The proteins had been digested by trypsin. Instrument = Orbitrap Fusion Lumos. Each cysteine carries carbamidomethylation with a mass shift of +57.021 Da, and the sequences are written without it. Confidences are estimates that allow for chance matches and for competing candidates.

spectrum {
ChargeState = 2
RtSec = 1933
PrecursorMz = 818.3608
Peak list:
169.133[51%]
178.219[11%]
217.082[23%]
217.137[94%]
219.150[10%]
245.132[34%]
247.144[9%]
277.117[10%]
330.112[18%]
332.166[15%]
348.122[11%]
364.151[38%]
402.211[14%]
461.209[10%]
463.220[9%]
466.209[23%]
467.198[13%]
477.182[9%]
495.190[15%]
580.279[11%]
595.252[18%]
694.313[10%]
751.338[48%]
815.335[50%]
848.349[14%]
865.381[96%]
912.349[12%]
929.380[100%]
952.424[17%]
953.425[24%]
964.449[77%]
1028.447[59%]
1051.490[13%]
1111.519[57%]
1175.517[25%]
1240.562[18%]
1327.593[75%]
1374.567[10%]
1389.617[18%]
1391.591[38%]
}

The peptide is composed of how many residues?
It has 14 residues.

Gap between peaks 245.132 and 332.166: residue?
Gap of 87.034 observed, consistent with residue mass 87.032 for serine (S).

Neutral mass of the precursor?
It comes to 1634.707 Da, via (m/z − 1.00728) × 2.

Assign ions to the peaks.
{"466.209": "y4+", "595.252": "y5+ +E", "815.335": "y7+ +GY", "929.380": "y8+ +N", "1028.447": "y9+ +V", "1175.517": "y10+ +F", "1391.591": "y12+ +SE", "245.132": "b2+ +IM", "332.166": "b3+ +S", "461.209": "b4+ +E", "402.211": "y4-CH4SO+", "694.313": "y6-CH4SO+", "751.338": "y7-CH4SO+", "865.381": "y8-CH4SO+", "912.349": "y8-NH3+", "964.449": "y9-CH4SO+", "1111.519": "y10-CH4SO+", "1240.562": "y11-CH4SO+", "1327.593": "y12-CH4SO+", "1374.567": "y12-NH3+", "217.137": "a2+", "217.082": "int(SE)", "219.150": "int(FV-CO)", "247.144": "int(FV)", "277.117": "int(EF)", "330.112": "int(MSE-H2O)", "348.122": "int(MSE)", "364.151": "int(SEF)", "463.220": "int(SEFV)", "495.190": "int(MSEF)"}

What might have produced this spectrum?
IMSEFVNGYESM(+15.99)GR, 99%

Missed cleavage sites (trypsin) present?
No missed cleavages.